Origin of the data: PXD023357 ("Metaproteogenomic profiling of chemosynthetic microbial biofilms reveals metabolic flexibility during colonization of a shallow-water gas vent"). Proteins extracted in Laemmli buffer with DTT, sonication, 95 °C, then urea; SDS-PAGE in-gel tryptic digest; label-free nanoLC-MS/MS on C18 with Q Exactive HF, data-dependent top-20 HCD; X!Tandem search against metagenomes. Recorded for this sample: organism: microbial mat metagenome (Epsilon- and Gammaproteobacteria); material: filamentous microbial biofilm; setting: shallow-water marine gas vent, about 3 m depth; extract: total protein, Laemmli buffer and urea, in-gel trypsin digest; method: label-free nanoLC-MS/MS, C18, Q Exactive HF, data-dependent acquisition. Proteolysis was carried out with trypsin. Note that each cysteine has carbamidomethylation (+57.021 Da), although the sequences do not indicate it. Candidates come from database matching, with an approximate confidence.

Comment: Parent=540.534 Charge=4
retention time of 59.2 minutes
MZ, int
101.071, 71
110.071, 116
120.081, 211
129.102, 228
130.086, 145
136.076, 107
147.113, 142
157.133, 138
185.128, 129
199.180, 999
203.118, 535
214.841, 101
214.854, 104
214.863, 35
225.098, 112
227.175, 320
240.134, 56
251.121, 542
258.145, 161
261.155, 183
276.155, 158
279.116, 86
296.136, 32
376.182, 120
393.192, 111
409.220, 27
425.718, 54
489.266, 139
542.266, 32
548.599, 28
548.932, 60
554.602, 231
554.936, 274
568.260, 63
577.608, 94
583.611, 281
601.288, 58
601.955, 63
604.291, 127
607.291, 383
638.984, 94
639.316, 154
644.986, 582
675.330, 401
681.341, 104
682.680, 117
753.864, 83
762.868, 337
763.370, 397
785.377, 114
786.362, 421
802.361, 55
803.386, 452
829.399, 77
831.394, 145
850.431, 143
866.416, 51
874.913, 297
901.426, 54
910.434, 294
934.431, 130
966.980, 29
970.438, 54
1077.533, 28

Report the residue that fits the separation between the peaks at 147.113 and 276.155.
The gap equals 129.042 and corresponds to glutamate (E), which has a residue mass of 129.043.

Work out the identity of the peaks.
- 199.180: a2
- 644.986: y16 3+
- 763.370: y12 2+ iso1
- 607.291: y15 3+
- 762.868: y12 2+
- 227.175: b2
- 874.913: y14 2+
- 910.434: y15 2+
- 583.611: y14 3+
- 554.936: y13 3+ iso1
- 554.602: y13 3+
- 129.102: y1-H2O
- 258.145: y2-H2O
- 276.155: y2
- 831.394: y13 2+
- 130.086: y1-NH3
- 850.431: y7
- 147.113: y1
- 157.133: internal LA-CO
- 185.128: internal LA
- 682.680: y17 3+
- 110.071: Imm-H
- 225.098: internal SH
- 136.076: Imm-Y
- 681.341: y11 2+
- 753.864: y12-H2O 2+
- 568.260: y4
- 901.426: y15-H2O 2+
- 425.718: y7 2+
- 296.136: internal ASH
- 966.980: y16 2+
- 409.220: internal LASH

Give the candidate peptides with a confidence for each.
IILASHYERPEPGKYEEK [very strong]

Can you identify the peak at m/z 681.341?
The ion y11 2+ gives the peak at m/z 681.341; it corresponds to the last 11 residues (ERPEPGKYEEK), charge 2+.